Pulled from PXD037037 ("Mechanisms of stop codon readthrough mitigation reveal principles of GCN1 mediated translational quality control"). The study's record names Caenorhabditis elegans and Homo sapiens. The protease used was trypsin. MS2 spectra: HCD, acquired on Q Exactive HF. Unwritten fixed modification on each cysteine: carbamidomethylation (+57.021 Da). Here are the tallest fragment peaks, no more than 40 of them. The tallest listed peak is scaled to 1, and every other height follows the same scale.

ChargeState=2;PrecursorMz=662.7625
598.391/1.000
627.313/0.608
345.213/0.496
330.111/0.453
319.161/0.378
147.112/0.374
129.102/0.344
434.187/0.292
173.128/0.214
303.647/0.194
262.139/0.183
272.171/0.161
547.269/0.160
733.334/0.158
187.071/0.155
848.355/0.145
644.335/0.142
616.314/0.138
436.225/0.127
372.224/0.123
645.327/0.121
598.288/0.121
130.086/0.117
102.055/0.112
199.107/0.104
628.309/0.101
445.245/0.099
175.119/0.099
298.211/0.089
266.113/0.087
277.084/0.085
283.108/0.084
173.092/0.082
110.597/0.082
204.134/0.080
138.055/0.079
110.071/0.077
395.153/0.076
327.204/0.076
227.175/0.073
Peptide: EAM[Oxidation]EDGEIDGN[Deamidated]K
Confidence: confident
Chemical formula: C51H81N13O26S
Calculated mass: 1323.5136 Da
Mass error: -2.4 ppm
Share of listed intensity explained: 36%
Bonds covered: 7 of 11
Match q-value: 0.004
Precursor neutral mass: 1323.510 Da
Residues the ladder does not order: E1-E4, G6-E7
Marked peaks:
b3-H2O: 330.111
y3: 319.161
y1: 147.112
y1-H2O: 129.102
y4: 434.187
y2: 262.139
y5: 547.269
y7: 733.334
y8: 848.355
y1-NH3: 130.086
a1: 102.055
a2: 173.092